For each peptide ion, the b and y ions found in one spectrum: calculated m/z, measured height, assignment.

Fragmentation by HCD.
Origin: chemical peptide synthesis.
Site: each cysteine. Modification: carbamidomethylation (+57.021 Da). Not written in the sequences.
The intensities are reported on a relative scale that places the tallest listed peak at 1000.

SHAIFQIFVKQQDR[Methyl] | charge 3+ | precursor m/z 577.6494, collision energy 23
189.1346: I = 70 <y1>
225.0982: I = 420 <b2>
296.1353: I = 120 <b3>
344.6905: I = 10 <y5 2+>
394.2247: I = 20 <y6 2+>
399.2189: I = 20 <b7 2+>
409.2194: I = 40 <b4>
432.2201: I = 20 <y3>
467.7589: I = 40 <y7 2+>
556.2878: I = 20 <b5>
560.2787: I = 150 <y4>
588.3302: I = 20 <y9 2+>
661.8644: I = 180 <y10 2+>
684.3464: I = 60 <b6>
688.3737: I = 70 <y5>
718.4064: I = 240 <y11 2+>
753.9250: I = 1000 <y12 2+>
771.9068: I = 90 <b13 2+>
787.4421: I = 20 <y6>
797.4304: I = 80 <b7>
934.5105: I = 40 <y7>
944.4988: I = 50 <b8>
1043.5673: I = 40 <b9>

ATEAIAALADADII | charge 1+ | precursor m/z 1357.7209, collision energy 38
173.0921: I = 430 <b2>
302.1347: I = 960 <b3>
373.1718: I = 1000 <b4>
486.2558: I = 210 <b5>
557.2930: I = 390 <b6>
628.3301: I = 260 <b7>

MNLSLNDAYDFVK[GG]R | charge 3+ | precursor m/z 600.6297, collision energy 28
175.1190: I = 100 <y1>
246.0907: I = 430 <b2>
258.6663: I = 30 <y3 2+>
332.2005: I = 90 <y4 2+>
359.1747: I = 120 <b3>
389.7140: I = 50 <y5 2+>
417.2568: I = 360 <y2>
446.2068: I = 40 <b4>
471.2456: I = 110 <y6 2+>
506.7642: I = 30 <y7 2+>
516.3253: I = 410 <y3>
559.2908: I = 30 <b5>
564.2776: I = 30 <y8 2+>
621.2991: I = 90 <y9 2+>
663.3937: I = 460 <y4>
673.3338: I = 20 <b6>
677.8411: I = 130 <y10 2+>
721.3572: I = 310 <y11 2+>
777.8992: I = 280 <y12 2+>
778.4206: I = 1000 <y5>
788.3607: I = 210 <b7>
834.9207: I = 160 <y13 2+>
859.3978: I = 130 <b8>
941.4839: I = 530 <y6>
1012.5211: I = 110 <y7>
1127.5480: I = 120 <y8>
1137.4882: I = 70 <b10>
1241.5909: I = 80 <y9>
1354.6750: I = 20 <y10>
1441.7070: I = 20 <y11>

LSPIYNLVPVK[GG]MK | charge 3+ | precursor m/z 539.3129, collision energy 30
147.1128: I = 30 <y1>
201.1234: I = 110 <b2>
278.1533: I = 10 <y2>
298.1761: I = 10 <b3>
358.7098: I = 220 <y5 2+>
411.2602: I = 20 <b4>
520.2912: I = 150 <y3>
574.3235: I = 30 <b5>
603.3392: I = 20 <y9 2+>
619.3596: I = 50 <y4>
688.3665: I = 180 <b6>
708.4076: I = 40 <y11 2+>
716.4124: I = 1000 <y5>
751.9236: I = 10 <y12 2+>
801.4505: I = 140 <b7>
815.4808: I = 40 <y6>
1042.6078: I = 10 <y8>
1205.6711: I = 20 <y9>

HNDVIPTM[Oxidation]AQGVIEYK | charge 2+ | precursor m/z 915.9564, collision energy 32
147.1128: I = 120 <y1>
252.1091: I = 510 <b2>
310.1761: I = 340 <y2>
367.1360: I = 440 <b3>
439.2187: I = 190 <y3>
466.2045: I = 960 <b4>
552.3028: I = 240 <y4>
562.2637: I = 100 <b10 2+>
579.2885: I = 1000 <b5>
590.7744: I = 70 <b11 2+>
626.8157: I = 30 <y11 2+>
640.3086: I = 20 <b12 2+>
651.3712: I = 30 <y5>
708.3926: I = 170 <y6>
777.3890: I = 20 <b7>
836.4512: I = 50 <y7>
907.4883: I = 90 <y8>
924.4244: I = 30 <b8>
995.4615: I = 30 <b9>
1123.5200: I = 30 <b10>
1180.5415: I = 50 <b11>
1252.6241: I = 510 <y11>
1279.6100: I = 60 <b12>
1365.7083: I = 70 <y12>
1392.6940: I = 20 <b13>
1464.7767: I = 20 <y13>
1521.7366: I = 30 <b14>
1579.8036: I = 20 <y14>
1693.8466: I = 20 <y15>